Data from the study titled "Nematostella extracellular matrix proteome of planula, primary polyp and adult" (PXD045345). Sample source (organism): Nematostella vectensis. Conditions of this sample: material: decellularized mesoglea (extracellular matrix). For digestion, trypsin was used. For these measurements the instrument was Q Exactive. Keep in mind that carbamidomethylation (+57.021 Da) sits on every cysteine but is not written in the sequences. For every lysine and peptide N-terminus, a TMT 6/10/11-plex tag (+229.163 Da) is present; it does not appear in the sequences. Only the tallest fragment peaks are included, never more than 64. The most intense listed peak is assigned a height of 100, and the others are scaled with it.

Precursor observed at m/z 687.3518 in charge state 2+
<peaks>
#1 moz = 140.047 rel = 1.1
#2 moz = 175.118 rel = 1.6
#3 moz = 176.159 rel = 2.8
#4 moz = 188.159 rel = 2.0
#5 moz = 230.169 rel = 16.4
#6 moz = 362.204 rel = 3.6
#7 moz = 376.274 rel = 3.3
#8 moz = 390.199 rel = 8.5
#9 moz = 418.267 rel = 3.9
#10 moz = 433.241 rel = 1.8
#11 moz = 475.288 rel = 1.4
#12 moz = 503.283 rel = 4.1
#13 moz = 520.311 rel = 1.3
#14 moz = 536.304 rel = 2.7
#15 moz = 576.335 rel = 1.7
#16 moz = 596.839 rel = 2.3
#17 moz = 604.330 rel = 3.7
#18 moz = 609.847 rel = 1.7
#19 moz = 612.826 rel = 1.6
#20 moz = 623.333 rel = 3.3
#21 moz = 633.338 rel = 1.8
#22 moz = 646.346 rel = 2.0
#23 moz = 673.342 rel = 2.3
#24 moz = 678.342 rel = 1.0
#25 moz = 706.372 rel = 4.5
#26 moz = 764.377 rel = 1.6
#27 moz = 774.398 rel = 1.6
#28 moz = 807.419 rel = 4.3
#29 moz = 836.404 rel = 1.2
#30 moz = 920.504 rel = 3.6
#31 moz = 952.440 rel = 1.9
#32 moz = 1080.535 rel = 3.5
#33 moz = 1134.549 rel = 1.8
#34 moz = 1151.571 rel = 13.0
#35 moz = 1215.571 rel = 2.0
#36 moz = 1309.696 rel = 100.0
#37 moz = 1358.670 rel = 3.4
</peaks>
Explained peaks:
m/z 230.169: intact tag
m/z 362.204: a1
m/z 376.274: y1
m/z 390.199: b1
m/z 475.288: a2
m/z 503.283: b2
m/z 536.304: y2
m/z 576.335: a3
m/z 604.330: b3
m/z 623.333: y3
m/z 678.342: parent-H2O^2
m/z 706.372: y4-CH4SO
m/z 774.398: b5-CH4SO
m/z 807.419: y5-CH4SO
m/z 920.504: y6-CH4SO
Proposed peptide: CLTM(+15.99)SCK, very high, 99%
Modified residues: oxidation on M4
Chemical formula: C50[13C]8H102N12[15N]2O17S3
Monoisotopic mass: 1372.6919 Da
Precursor mass error: -2.0 ppm
Explained intensity: 29%
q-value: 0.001
Protein: Uncharacterized protein (NEMVEDRAFT_v1g54197, A7SB26)
Organism: Nematostella vectensis
Order not shown by the fragments: none